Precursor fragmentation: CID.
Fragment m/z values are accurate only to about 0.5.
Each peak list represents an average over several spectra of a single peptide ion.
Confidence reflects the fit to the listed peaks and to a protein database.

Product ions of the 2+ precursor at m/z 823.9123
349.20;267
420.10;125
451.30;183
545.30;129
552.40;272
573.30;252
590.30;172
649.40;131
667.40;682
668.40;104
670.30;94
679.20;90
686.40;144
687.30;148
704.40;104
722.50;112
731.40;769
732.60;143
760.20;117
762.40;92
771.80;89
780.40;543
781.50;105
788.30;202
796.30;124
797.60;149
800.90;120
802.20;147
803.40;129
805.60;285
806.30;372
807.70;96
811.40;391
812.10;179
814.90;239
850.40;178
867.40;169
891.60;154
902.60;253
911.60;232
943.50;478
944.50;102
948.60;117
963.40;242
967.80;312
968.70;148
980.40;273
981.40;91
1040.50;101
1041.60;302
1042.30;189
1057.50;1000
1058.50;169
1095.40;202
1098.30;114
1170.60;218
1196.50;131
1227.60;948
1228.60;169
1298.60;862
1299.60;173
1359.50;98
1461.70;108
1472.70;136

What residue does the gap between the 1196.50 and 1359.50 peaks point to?
The residue mass of tyrosine (Y) is 163.06, which matches the gap of 163.00.

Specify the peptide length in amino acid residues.
Its length is 14 residues.

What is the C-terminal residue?
R (arginine).

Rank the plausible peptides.
* NAYAGLNYIDTYLR | 99%

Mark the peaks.
451.30 [y3], 552.40 [y4], 667.40 [y5], 780.40 [y6], 943.50 [y7], 1057.50 [y8], 1170.60 [y9], 1227.60 [y10], 1298.60 [y11], 1461.70 [y12], 731.40 [y12^2], 349.20 [b3], 420.10 [b4], 590.30 [b6], 704.40 [b7], 867.40 [b8], 980.40 [b9], 1095.40 [b10], 1196.50 [b11], 1359.50 [b12], 1472.70 [b13], 649.40 [y5-H2O], 762.40 [y6-H2O], 1040.50 [y8-NH3], 573.30 [b6-NH3], 686.40 [b7-H2O], 687.30 [b7-NH3], 850.40 [b8-NH3], 963.40 [b9-NH3], 814.90 [precursor-H2O^2], 668.40 [y5 M+1], 781.50 [y6 M+1], 944.50 [y7 M+1], 981.40 [b9 M+1], 1058.50 [y8 M+1], 1228.60 [y10 M+1], 1299.60 [y11 M+1]

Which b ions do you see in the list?
b3, b4, b6, b7, b8, b9, b10, b11, b12 and b13.

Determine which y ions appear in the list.
y3, y4, y5, y6, y7, y8, y9, y10, y11 and y12.

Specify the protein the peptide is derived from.
Probable quinone oxidoreductase (zta1, O74489), residues 36 to 49.